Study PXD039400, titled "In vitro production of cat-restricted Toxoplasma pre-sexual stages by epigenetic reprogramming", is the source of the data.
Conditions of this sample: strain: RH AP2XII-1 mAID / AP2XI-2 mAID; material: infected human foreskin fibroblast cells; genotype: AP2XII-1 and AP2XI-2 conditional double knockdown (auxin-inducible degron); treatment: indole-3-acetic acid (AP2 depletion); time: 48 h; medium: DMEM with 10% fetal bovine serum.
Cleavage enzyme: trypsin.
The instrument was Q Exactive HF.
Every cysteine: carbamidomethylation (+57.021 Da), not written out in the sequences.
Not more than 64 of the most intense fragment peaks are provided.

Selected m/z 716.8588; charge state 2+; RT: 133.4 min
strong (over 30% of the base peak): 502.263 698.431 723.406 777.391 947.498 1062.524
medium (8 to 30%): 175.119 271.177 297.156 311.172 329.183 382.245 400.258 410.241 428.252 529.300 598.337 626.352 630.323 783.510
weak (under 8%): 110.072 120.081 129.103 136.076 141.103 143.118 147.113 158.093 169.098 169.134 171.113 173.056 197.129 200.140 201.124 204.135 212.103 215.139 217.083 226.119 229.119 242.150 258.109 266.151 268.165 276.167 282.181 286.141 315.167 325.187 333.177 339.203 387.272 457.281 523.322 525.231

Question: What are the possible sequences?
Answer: EAGLDGLFQPETR
Conf.: secure

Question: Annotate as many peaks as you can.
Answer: y9 (1062.524); y8 (947.498); y6 (777.391); y4 (502.263); y1 (175.119); y5 (630.323); b6-H2O (525.231); internal-AGL (242.150); y2 (276.167); internal-GLD (286.141); b3 (258.109); Imm-F (120.081); y1-NH3 (158.093); internal-LD-CO (201.124); internal-LD (229.119); internal-GL (171.113); internal-QP (226.119); internal-GL-CO (143.118)
Another precursor seems to contribute: DGAPAVDLLQEAKDPPPVEGK (3+), giving y1 (147.113); b2 (173.056); y2 (204.135); y3 (333.177); y5 (529.300); y6 (626.352); y7 (723.406)